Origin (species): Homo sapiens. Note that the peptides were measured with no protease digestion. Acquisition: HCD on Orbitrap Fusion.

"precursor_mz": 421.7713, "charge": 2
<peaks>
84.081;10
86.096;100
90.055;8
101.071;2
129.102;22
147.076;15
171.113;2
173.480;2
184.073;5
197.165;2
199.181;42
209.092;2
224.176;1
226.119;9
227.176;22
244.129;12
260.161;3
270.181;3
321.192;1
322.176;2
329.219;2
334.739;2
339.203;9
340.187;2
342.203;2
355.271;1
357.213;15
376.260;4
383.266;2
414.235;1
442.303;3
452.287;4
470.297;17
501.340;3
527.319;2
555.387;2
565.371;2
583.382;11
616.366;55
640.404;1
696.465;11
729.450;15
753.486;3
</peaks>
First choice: LLDKIIGA
Estimated confidence: favoured, 70%
Next best: ILDKLLGA [outside chance, 20%]; KDLILLGA [outside chance, 10%]
Precursor neutral mass: 841.528 Da
Assigned peaks (first sequence): Imm-L/I = 86.096, y6 = 616.366, a2 = 199.181, b2 = 227.176, b4 = 470.297, y2 = 147.076, y7 = 729.450, internal LDK = 357.213, internal DK = 244.129, b5 = 583.382, b6 = 696.465, Imm-K-NH3 = 84.081, y1 = 90.055, b4-H2O = 452.287, a4 = 442.303, y5 = 501.340, y3 = 260.161, b7 = 753.486, b5-H2O = 565.371, b3 = 342.203, internal IG = 171.113, a5 = 555.387, internal KII = 355.271